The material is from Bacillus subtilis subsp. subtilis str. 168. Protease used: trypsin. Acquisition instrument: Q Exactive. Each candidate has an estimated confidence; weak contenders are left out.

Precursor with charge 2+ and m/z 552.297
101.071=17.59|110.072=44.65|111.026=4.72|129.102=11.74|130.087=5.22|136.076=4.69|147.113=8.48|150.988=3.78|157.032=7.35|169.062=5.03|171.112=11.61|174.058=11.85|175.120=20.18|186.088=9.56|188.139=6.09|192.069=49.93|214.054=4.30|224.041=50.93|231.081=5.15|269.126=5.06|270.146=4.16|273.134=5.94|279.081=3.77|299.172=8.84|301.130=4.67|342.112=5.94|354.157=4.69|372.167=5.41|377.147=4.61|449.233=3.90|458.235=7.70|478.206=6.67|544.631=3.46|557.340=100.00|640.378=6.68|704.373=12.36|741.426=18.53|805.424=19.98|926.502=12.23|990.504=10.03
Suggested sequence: IGQTM[Oxidation]PTALR
Estimated confidence: secure
Calculated monoisotopic mass: 1102.5805 Da; Cleavages seen: 6 of 9
Peak identities: y1 at 175.120, y5 at 557.340, y6 at 704.373, y7 at 805.424, y9 at 990.504, b2 at 171.112, b3 at 299.172, y6-CH4SO at 640.378, y7-CH4SO at 741.426, y8-H2O++ at 458.235, y9-CH4SO at 926.502, int. PTA at 270.146, int. QTM[Oxidation] at 377.147, immonium Q at 101.071